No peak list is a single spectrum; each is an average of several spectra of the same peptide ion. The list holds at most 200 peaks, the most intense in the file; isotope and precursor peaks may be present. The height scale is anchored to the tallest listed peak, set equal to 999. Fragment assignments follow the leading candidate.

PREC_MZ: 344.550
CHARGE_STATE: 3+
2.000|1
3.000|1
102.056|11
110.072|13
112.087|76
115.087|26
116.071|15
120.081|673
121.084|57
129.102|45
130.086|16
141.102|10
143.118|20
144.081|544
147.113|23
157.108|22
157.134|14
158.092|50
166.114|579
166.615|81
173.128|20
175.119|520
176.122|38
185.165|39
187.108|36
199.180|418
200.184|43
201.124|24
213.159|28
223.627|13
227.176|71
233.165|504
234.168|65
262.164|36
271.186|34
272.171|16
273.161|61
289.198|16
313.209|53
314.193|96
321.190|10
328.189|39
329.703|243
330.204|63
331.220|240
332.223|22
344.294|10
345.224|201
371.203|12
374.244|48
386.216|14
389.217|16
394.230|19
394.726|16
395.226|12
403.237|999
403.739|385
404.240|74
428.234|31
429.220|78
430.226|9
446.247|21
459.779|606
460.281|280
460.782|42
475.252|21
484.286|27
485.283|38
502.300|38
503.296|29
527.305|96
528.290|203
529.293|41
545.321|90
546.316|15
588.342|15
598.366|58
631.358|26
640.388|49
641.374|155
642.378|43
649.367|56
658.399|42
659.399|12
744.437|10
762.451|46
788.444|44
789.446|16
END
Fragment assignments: 403.237 y6^2+, 120.081 immonium F, 459.779 y7^2+, 166.114 y2^2+, 175.119 y1, 199.180 a2, 403.739 y6^2+ 13C, 460.281 y7^2+ 13C, 329.703 y5^2+, 331.220 y2, 528.290 y4-17, 641.374 y5-17, 527.305 y4-18, 314.193 y2-17, 545.321 y4, 166.615 y2^2+ 13C, 429.220 y3-17, 112.087 immonium R-17, 404.240 y6^2+ 13C2, 227.176 b2, 330.204 y5^2+ 13C, 273.161 y4^2+, 121.084 immonium F 13C, 313.209 y2-18, 158.092 y1-17, 640.388 y5-18, 374.244 b3, 788.444 y6-17, 200.184 a2 13C, 642.378 y5-17 13C, 658.399 y5, 460.782 y7^2+ 13C2, 529.293 y4-17 13C, 185.165 internal LV-28, 328.189 internal LVD, 176.122 y1 13C, 428.234 y3-18, 213.159 internal LV, 484.286 internal LVDR, 157.108 y1-18, 332.223 y2 13C, 475.252 internal FLVD, 446.247 y3, 394.230 y6-18^2+, 394.726 y6-17^2+, 789.446 y6-17 13C, 546.316 y4 13C, 223.627 y3^2+, 659.399 y5 13C, 395.226 y6-17^2+ 13C, 371.203 internal VDR, 321.190 y5-17^2+, 430.226 y3-17 13C
Best candidate: ILFLVDRR - firm, 99%
Molecular formula: C48H82N14O11; Calculated monoisotopic mass: 1030.6287 Da; Protein's organism: Escherichia coli; Order not fixed by the main ion series: none

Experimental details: Sampled organism(s): Escherichia coli. Fragmented by HCD.